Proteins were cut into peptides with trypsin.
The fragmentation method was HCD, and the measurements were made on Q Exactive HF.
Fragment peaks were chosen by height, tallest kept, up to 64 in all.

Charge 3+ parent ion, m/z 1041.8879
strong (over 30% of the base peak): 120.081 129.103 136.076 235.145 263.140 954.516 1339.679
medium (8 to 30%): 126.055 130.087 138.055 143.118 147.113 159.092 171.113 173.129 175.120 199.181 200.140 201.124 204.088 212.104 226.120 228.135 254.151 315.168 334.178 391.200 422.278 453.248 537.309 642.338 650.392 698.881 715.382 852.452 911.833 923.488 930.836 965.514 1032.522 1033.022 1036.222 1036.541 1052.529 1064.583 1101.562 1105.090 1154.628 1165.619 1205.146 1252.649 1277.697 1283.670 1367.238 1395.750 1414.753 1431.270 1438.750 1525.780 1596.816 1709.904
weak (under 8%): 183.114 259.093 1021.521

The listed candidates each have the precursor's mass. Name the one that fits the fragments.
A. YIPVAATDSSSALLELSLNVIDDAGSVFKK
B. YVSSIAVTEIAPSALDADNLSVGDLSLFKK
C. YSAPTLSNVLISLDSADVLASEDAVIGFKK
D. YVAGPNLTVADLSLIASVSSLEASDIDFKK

Option D.

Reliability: 0.99
Explained peaks: 147.113: y1, 422.278: y3, 537.309: y4, 650.392: y5, 852.452: y7, 923.488: y8, 1052.529: y9, 1165.619: y10, 1252.649: y11, 1339.679: y12, 1438.750: y13, 1525.780: y14, 1596.816: y15, 1709.904: y16, 1105.090: y21^2+, 1154.628: y22^2+, 1205.146: y23^2+, 1367.238: y26^2+, 1395.750: y27^2+, 930.836: y27^3+, 1431.270: y28^2+, 954.516: y28^3+, 263.140: b2, 334.178: b3, 391.200: b4, 715.382: b7, 1101.562: b11, 1414.753: b14, 129.103: y1-18, 130.087: y1-17, 1283.670: b13-18, 235.145: a2, 1036.222: precursor-17^3+, 143.118: internal-VA-28, 171.113: internal-VA, 173.129: internal-TV-28, 183.114: internal-TV-18, 200.140: internal-NL-28, 201.124: internal-TV, 212.104: internal-PN, 226.120: internal-AGP, 228.135: internal-NL, 120.081: imm. F, 136.076: imm. Y